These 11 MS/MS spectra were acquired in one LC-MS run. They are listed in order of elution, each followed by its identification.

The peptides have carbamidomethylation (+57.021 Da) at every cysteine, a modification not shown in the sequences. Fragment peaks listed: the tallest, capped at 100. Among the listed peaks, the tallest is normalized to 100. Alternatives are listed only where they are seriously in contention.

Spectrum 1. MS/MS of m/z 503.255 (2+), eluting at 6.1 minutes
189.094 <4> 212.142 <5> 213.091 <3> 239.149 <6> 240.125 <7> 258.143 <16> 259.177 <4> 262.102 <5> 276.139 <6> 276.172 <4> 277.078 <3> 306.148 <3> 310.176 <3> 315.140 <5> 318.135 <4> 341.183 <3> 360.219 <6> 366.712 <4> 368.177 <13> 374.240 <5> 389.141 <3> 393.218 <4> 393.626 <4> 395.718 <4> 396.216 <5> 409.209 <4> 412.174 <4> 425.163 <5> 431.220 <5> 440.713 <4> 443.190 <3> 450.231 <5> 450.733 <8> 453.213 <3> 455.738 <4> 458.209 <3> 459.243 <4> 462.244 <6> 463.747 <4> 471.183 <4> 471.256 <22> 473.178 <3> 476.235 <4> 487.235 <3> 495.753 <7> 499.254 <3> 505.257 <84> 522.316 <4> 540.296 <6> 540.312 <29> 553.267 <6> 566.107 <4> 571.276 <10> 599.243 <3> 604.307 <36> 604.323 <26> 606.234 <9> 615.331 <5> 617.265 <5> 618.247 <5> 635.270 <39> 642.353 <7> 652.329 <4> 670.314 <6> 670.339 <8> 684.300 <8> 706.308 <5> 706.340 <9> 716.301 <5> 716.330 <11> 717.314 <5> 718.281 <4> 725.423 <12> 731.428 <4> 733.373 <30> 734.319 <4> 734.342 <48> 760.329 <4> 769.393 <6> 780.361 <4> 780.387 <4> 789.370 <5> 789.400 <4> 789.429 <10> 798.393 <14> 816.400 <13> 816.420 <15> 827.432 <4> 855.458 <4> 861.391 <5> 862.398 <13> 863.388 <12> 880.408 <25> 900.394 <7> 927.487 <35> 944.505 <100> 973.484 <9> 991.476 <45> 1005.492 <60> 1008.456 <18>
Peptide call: SEGKPM[Oxidation]GGVK - probable, 90%
Calculated mass: 1004.4961 Da; Cleavages seen: 6 of 9; Protein match: DUF2987 domain-containing protein (CCNA_02338, A0A0H3C8T8); Organism: Caulobacter vibrioides
Assignments: b_6-NH3(2+) at 315.140; y_4 at 360.219; y_7(2+) at 366.712; y_9-H2O(2+) at 450.733; a_5 at 471.256; b_5 at 499.254; y_6-CH4SO at 540.312; y_6 at 604.307; b_8 at 760.329; y_8 at 789.429

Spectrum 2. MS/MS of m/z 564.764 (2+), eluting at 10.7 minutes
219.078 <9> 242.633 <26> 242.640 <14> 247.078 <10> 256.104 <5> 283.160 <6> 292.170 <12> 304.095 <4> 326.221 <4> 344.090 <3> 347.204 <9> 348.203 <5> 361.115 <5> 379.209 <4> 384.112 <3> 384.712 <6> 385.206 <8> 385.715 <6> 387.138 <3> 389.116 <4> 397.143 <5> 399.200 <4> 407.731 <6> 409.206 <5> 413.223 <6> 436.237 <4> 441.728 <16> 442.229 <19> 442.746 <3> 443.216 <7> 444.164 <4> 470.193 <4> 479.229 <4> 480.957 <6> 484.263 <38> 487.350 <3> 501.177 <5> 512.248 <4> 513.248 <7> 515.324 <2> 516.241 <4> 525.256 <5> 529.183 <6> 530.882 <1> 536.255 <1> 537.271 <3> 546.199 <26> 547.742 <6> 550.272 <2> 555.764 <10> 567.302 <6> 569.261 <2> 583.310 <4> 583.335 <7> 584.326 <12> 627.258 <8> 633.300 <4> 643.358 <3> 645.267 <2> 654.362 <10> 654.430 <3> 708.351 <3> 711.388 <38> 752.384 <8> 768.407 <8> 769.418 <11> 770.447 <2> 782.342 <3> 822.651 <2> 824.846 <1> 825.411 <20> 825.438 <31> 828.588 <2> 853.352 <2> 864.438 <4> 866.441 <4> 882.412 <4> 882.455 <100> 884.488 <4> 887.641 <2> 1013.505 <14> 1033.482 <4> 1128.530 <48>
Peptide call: DMGGGGAVHATR - confident, 99%
Calculated mass: 1127.5142 Da; Cleavages seen: 10 of 11; Protein match: Uncharacterized protein (CCNA_03199, A0A0H3CE77); Organism: Caulobacter vibrioides
Assignments: a_2 at 219.078; b_2 at 247.078; b_3 at 304.095; y_3 at 347.204; b_4 at 361.115; int. AVHA at 379.209; y_8(2+) at 384.712; y_9(2+) at 413.223; y_10(2+) at 441.728; y_4 at 484.263; b_7 at 546.199; p-H2O(2+) at 555.764; y_5 at 583.335; b_8-H2O at 627.258; b_8 at 645.267; y_6 at 654.362; y_7 at 711.388; y_8 at 768.407; y_9 at 825.438; b_10 at 853.352; y_10-H2O at 864.438; y_10 at 882.455; y_11 at 1013.505; p at 1128.530

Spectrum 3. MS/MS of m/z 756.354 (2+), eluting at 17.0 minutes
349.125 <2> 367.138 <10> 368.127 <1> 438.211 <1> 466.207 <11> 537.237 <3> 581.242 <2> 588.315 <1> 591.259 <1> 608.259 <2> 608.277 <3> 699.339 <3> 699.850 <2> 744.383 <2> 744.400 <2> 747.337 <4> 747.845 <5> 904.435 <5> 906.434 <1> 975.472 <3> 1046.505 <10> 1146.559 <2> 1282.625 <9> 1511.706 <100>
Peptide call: DNHVAACGGVGEAVR - probable, 90%
Calculated mass: 1510.6947 Da; Cleavages seen: 6 of 14; Protein match: Probable nicotinate-nucleotide pyrophosphorylase [carboxylating] (CCNA_03009, A0A0H3CB69); Organism: Caulobacter vibrioides
Assignments: b_3-H2O at 349.125; b_3 at 367.138; a_4 at 438.211; b_4 at 466.207; b_5 at 537.237; b_6-NH3 at 591.259; b_6 at 608.277; y_8 at 744.400; p-H2O(2+) at 747.337; p-NH3(2+) at 747.845; y_9 at 904.435; y_10 at 975.472; y_11 at 1046.505; y_13 at 1282.625; p at 1511.706

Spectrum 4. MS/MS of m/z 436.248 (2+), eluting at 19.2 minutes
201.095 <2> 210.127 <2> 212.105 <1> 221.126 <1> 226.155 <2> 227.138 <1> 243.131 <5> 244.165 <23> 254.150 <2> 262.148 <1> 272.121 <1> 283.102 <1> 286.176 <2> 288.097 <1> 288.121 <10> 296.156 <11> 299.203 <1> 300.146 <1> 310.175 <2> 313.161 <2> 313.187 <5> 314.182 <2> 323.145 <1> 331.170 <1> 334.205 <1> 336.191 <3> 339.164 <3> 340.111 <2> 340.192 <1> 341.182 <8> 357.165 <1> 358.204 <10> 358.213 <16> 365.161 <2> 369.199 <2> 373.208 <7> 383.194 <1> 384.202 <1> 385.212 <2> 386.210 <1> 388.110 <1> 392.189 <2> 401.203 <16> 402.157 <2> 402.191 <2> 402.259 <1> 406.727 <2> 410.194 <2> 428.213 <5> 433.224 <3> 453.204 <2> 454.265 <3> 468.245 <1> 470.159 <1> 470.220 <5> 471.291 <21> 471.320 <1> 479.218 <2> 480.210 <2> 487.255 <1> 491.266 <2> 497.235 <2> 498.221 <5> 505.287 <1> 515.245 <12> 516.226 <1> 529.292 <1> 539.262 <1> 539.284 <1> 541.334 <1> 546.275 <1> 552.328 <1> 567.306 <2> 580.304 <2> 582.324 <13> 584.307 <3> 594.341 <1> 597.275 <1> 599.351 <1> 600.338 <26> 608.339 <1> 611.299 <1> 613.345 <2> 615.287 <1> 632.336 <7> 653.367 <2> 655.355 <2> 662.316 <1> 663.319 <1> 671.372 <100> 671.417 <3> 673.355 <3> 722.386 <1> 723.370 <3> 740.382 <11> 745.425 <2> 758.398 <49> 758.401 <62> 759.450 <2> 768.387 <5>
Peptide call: LSAELNPK - confident, 99%
Calculated mass: 870.4811 Da; Cleavages seen: 6 of 7; Protein match: cysteine synthase (CCNA_03740, A0A0H3CE62); Organism: Caulobacter vibrioides
Assignments: y_2-H2O at 226.155; y_2-NH3 at 227.138; int. EL at 243.131; y_2 at 244.165; b_3-H2O at 254.150; int. SAE at 288.121; y_6(2+) at 336.191; y_3-NH3 at 341.182; y_3 at 358.213; a_4 at 373.208; b_4-H2O at 383.194; b_4 at 401.203; int. AELN at 428.213; y_4-NH3 at 454.265; y_4 at 471.291; y_5-H2O at 582.324; y_5 at 600.338; b_6-NH3 at 611.299; y_6-H2O at 653.367; y_6 at 671.372; y_7-H2O at 740.382; y_7 at 758.401

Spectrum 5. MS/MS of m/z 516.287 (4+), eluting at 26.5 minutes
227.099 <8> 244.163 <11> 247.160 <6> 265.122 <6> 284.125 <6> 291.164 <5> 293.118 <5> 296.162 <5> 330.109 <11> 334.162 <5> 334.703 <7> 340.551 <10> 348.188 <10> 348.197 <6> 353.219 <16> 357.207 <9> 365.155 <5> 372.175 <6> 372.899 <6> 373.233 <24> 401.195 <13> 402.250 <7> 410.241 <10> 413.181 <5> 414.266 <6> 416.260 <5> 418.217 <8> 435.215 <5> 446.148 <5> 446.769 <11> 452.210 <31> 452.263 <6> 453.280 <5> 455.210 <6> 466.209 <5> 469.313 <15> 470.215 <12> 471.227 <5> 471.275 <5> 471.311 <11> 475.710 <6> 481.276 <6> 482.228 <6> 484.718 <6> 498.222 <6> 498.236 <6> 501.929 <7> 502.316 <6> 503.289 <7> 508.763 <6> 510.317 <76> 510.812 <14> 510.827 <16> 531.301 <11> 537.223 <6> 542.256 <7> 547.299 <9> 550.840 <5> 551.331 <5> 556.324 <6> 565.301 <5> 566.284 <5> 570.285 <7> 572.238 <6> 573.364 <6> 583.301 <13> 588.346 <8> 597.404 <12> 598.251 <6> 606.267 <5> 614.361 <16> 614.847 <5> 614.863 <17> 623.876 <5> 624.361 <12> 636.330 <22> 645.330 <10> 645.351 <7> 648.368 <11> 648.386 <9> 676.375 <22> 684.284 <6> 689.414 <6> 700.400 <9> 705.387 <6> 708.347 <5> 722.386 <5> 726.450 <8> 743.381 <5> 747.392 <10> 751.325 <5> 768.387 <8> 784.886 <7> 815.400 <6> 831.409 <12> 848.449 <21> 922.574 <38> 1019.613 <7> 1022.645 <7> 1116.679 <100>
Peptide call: EATPALAYEPPPVEKPKPK - probable, 90%
Calculated mass: 2061.1146 Da; Cleavages seen: 8 of 18; Protein match: Uncharacterized protein (CCNA_03900, A0A0H3IA83); Organism: Caulobacter vibrioides
Assignments: y_2 at 244.163; b_3-H2O at 284.125; y_9(3+) at 340.551; int. PALA at 353.219; y_10(3+) at 372.899; b_5-H2O at 452.210; y_8-NH3(2+) at 453.280; y_4 at 469.313; y_9(2+) at 510.317; b_6-H2O at 565.301; b_6 at 583.301; y_5 at 597.404; y_11-H2O(2+) at 614.361; y_11-NH3(2+) at 614.847; y_11-H2O(2+) iso1 at 614.863; b_7-H2O at 636.330; int. PPPVEK at 648.368; y_6 at 726.450; y_8 at 922.574; y_9 at 1019.613; y_10 at 1116.679

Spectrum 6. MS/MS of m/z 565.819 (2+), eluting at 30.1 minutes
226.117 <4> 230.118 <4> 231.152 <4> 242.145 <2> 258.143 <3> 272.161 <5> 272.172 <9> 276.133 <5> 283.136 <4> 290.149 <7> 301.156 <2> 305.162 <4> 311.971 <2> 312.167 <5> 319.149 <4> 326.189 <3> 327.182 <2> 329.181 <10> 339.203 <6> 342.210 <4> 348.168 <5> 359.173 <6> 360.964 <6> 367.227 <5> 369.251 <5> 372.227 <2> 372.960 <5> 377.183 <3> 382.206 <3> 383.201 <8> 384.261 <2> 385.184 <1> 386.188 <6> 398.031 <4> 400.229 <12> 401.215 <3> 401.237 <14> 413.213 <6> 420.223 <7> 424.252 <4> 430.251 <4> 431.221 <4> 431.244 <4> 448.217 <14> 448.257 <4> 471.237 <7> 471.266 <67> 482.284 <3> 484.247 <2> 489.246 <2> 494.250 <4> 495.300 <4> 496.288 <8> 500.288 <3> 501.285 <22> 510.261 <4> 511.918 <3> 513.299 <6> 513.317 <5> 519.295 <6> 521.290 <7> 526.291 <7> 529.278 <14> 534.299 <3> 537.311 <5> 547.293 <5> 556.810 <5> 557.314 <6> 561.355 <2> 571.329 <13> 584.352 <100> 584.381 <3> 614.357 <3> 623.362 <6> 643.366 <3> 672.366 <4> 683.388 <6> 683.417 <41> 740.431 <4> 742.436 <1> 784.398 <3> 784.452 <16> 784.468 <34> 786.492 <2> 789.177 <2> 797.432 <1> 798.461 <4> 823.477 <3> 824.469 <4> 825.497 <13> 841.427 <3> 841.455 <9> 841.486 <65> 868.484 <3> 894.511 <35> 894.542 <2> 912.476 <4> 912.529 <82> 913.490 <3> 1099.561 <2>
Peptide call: AFAGTVIAGAPR - confident, 99%
Calculated mass: 1129.6244 Da; Cleavages seen: 8 of 11; Protein match: D-3-phosphoglycerate dehydrogenase (CCNA_03322, A0A0H3CCT7); Organism: Caulobacter vibrioides
Assignments: int. GAP at 226.117; int. GTV at 258.143; y_2 at 272.172; int. FAG at 276.133; b_3 at 290.149; int. AGTV at 329.181; y_7(2+) at 342.210; int. FAGT at 377.183; y_4-NH3 at 383.201; y_4 at 400.229; a_5 at 420.223; b_5 at 448.217; y_10-NH3(2+) at 448.257; y_5 at 471.266; a_6 at 519.295; y_11-H2O(2+) at 521.290; b_6-H2O at 529.278; b_6 at 547.293; p-H2O(2+) at 556.810; p-H2O(2+) iso1 at 557.314; y_6 at 584.352; y_7 at 683.417; y_8 at 784.468; y_9-H2O at 823.477; y_9-NH3 at 824.469; b_10-H2O at 841.455; y_9 at 841.486; y_10-H2O at 894.511; y_10 at 912.529

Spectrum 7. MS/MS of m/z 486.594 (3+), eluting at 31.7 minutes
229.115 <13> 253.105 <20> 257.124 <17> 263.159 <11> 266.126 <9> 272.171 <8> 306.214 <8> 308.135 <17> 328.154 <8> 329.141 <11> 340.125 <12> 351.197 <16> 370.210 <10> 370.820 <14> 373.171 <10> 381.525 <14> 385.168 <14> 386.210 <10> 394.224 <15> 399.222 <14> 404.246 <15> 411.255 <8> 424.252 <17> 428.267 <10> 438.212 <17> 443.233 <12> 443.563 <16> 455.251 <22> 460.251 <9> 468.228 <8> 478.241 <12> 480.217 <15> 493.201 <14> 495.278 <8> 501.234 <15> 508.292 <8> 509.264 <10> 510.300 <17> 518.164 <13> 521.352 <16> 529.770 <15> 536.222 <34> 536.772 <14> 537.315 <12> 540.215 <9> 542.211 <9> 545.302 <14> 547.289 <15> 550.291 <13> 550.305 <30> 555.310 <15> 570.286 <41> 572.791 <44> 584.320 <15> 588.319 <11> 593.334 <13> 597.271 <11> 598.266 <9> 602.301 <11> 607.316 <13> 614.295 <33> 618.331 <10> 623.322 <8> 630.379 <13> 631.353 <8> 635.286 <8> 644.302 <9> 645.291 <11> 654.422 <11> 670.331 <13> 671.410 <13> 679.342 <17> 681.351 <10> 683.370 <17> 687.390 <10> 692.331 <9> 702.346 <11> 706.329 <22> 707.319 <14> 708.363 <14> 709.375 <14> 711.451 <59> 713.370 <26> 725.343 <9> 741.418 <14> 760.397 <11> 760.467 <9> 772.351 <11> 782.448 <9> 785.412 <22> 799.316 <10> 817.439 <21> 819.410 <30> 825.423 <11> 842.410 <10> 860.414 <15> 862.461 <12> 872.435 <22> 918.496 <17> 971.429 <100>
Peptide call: LVTPEVIAVHENH - probable, 90%
Calculated mass: 1456.7674 Da; Cleavages seen: 8 of 12; Protein match: Family 67 glycosyl hydrolase protein (CCNA_00578, A0A0H3C783); Organism: Caulobacter vibrioides
Assignments: b_4 at 411.255; y_4 at 536.222; y_10(2+) at 572.791; y_11(2+) at 623.322; y_5 at 635.286; y_6 at 706.329; y_7 at 819.410; y_8 at 918.496

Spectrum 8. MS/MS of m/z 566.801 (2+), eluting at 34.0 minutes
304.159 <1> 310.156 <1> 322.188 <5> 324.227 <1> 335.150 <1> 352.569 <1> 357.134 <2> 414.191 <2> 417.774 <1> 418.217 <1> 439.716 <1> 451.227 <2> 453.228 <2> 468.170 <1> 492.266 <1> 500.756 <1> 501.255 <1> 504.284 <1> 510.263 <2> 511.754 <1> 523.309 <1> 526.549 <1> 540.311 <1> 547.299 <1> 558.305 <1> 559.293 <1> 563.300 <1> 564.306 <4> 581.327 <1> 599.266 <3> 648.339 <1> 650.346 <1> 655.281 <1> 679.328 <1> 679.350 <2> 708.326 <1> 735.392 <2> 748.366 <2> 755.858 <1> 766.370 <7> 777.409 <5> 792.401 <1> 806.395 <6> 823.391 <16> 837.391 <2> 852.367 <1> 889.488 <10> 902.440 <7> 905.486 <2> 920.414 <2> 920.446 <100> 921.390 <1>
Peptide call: LVPGSDLEFR - confident, 99%
Calculated mass: 1131.5924 Da; Cleavages seen: 8 of 9; Protein match: Zn-dependent protease family protein (CCNA_00311, A0A0H3C495); Organism: Caulobacter vibrioides
Assignments: y_2 at 322.188; y_3 at 451.227; y_9-H2O(2+) at 501.255; y_9(2+) at 510.263; y_4 at 564.306; int. PGSDLE at 599.266; y_5 at 679.350; y_6-H2O at 748.366; y_6 at 766.370; y_7 at 823.391; y_8-H2O at 902.440; y_8 at 920.446

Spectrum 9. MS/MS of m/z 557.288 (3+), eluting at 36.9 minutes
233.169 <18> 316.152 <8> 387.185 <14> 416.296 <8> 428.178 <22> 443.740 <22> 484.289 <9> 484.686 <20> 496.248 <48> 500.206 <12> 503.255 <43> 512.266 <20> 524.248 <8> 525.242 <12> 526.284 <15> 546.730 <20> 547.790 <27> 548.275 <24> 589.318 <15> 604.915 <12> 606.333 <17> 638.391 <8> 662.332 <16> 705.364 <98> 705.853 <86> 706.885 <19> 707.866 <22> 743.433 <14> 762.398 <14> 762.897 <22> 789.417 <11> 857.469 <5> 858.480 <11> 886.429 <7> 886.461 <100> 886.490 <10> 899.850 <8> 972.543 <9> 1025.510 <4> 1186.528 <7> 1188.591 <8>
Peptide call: FLSDLAHPEASDLVR - probable, 90%
Calculated mass: 1668.8471 Da; Cleavages seen: 5 of 14; Protein match: Riboflavin biosynthesis protein RibD (CCNA_00929, A0A0H3C5Y7); Organism: Caulobacter vibrioides
Assignments: a_2 at 233.169; int. LSD at 316.152; y_8(2+) at 443.740; y_4-H2O at 484.289; int. PEASD at 500.206; y_9-H2O(2+) at 503.255; y_9(2+) at 512.266; y_10(2+) at 547.790; y_13(2+) at 705.364; y_7 at 789.417; y_8 at 886.461

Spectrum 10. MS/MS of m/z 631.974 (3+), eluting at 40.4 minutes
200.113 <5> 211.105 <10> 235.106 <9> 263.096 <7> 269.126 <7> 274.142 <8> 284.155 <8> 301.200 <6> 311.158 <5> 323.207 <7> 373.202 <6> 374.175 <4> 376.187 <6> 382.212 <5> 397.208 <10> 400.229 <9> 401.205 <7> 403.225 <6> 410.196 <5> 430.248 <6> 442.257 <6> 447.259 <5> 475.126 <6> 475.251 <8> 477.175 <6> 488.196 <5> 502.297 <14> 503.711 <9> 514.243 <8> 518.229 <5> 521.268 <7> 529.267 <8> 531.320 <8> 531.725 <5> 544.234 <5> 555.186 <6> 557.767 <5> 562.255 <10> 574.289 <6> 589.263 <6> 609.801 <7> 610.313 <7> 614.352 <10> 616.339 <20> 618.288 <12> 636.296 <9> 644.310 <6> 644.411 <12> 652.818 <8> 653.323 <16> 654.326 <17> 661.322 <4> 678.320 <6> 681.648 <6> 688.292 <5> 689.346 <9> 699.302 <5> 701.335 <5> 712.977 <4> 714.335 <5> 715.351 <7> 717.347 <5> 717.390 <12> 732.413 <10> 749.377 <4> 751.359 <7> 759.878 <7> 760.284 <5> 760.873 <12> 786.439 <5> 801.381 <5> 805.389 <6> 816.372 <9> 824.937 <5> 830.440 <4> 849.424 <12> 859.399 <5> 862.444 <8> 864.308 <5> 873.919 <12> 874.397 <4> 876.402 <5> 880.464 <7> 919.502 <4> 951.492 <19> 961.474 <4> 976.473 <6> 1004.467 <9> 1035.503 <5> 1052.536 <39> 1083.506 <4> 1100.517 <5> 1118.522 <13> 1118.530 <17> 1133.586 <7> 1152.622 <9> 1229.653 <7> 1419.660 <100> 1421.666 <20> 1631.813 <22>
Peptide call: FDLVDSVEDDDLKVER - confident, 99%
Calculated mass: 1892.9004 Da; Cleavages seen: 9 of 15; Protein match: HesB protein family (CCNA_02088, A0A0H3C9R3); Organism: Caulobacter vibrioides
Assignments: a_2 at 235.106; b_3 at 376.187; int. VDSV at 401.205; y_3 at 403.225; a_4 at 447.259; int. EDDD at 475.126; b_4 at 475.251; y_4 at 531.320; y_11-NH3(2+) at 644.310; y_5 at 644.411; y_11(2+) at 652.818; y_12-H2O(2+) at 701.335; y_13-NH3(2+) at 751.359; y_13(2+) at 759.878; y_15(2+) at 873.919; y_9-H2O at 1100.517; y_9 at 1118.530; y_12 at 1419.660; y_14 at 1631.813

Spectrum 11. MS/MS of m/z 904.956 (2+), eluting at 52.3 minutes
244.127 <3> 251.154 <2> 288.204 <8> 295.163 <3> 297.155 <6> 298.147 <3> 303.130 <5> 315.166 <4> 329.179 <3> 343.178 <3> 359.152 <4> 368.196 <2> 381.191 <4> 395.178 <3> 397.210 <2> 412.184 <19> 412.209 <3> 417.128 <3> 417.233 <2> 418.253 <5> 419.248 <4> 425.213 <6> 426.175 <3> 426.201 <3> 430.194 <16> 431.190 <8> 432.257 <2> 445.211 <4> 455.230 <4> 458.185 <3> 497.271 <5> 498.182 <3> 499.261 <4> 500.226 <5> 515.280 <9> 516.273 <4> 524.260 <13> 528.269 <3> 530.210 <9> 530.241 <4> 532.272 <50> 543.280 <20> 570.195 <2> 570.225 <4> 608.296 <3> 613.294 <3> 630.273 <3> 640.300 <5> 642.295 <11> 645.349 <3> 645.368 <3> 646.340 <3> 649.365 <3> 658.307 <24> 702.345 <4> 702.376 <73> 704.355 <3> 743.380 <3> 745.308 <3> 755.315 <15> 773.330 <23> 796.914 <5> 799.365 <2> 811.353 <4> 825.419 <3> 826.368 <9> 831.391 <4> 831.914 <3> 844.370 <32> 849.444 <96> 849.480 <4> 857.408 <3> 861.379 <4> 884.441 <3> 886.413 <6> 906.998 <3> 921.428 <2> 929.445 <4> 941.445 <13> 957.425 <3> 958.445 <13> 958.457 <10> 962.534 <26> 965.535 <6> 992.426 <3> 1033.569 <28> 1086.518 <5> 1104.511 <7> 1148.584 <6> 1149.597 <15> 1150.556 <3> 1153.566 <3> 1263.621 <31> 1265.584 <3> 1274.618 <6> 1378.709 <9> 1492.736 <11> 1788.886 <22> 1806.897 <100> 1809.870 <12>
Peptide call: NSIDLAQHAETLGFHR - probable, 90%
Calculated mass: 1807.8965 Da; Cleavages seen: 4 of 15; Protein match: Luciferase-like monooxygenase (CCNA_02034, A0A0H3C8T7); Organism: Caulobacter vibrioides
Assignments: b_3-H2O at 297.155; b_3 at 315.166; b_4-H2O at 412.184; b_4 at 430.194; a_5 at 515.280; y_4 at 516.273; b_5 at 543.280
Likely interfering peptide: AGSVDLDDAIFGIDEIR (2+, m/z 903.45): y_2 at 288.204; y_4 at 532.272; b_7 at 658.307; y_6 at 702.376; b_8 at 773.330; b_9 at 844.370; y_7 at 849.444; y_8 at 962.534; y_9 at 1033.569; y_11 at 1263.621; b_13 at 1274.618

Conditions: The analysed material came from Caulobacter vibrioides NA1000. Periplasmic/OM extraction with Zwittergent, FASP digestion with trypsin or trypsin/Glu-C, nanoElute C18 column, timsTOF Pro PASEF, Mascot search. Experimental condition: strain: NA1000; medium: PYE. Protein digestion was performed with trypsin. Acquisition was done on timsTOF Pro.